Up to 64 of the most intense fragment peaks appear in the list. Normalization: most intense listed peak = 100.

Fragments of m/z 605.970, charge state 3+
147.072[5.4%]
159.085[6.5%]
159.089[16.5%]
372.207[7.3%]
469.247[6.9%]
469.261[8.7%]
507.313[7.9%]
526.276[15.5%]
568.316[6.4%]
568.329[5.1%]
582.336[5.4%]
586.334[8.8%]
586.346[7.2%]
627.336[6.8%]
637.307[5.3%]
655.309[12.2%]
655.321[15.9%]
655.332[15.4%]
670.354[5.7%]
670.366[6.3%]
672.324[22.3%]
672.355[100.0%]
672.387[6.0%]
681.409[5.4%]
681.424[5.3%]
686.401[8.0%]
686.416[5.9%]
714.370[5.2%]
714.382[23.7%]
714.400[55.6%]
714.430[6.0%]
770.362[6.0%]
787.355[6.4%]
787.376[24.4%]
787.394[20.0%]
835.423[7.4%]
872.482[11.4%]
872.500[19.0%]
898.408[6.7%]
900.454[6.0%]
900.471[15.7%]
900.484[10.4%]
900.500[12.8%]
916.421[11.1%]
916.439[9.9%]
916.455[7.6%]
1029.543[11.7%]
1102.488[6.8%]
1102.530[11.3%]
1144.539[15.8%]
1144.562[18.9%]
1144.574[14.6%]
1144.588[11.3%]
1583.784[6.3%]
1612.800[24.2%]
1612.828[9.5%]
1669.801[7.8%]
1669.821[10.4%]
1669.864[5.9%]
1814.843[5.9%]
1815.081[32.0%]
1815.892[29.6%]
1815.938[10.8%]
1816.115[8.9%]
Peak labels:
- 147.072: y_1 +Q
- 672.355: y_6
- 787.376: y_7 +D
- 916.421: y_8 +E
- 1102.488: y_9 +W
- 372.207: b_3 +NTR
- 586.334: b_5 +IT
- 714.382: b_6 +Q
- 900.471: b_7 +W
- 1029.543: b_8 +E
- 1144.539: b_9 +D
- 1612.800: b_13
- 1669.801: b_14 +G
- 835.423: b_14++
- 655.321: y_6-NH3
- 770.362: y_7-NH3
- 898.408: y_8-H2O
- 1583.784: y_13-NH3
- 568.316: b_5-H2O
- 686.401: a_6
- 872.482: a_7
- 1815.892: p
- 469.261: int. PRSQ
- 526.276: int. PRSQG
- 159.089: W immonium
Interpretation: NTRITQWEDPRSQGQ
Posterior probability: 0.99
Not ruled out: -
Mods: none; Formula: C75H118N26O27; Calculated mass: 1814.8660 Da; Cleavages seen: 8 of 14; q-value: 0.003; Precursor neutral mass: 1814.888 Da; Order not shown by the fragments: N1-R3, I4-T5, P10-Q13

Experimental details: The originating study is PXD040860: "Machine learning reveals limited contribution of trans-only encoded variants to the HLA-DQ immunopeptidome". The analysed material came from Homo sapiens. Conditions of this sample: run type: fraction series; strain: IHW09061; material: HLA-homozygous B lymphoblastoid cells; medium: RPMI with 15% fetal bovine serum and sodium pyruvate; extract: HLA-DQ-bound peptides (SPVL3 antibody affinity eluate); fraction: RP-HPLC fraction 18. A protease was not used on the sample before the peptides were measured. The peptides were measured on TripleTOF 5600.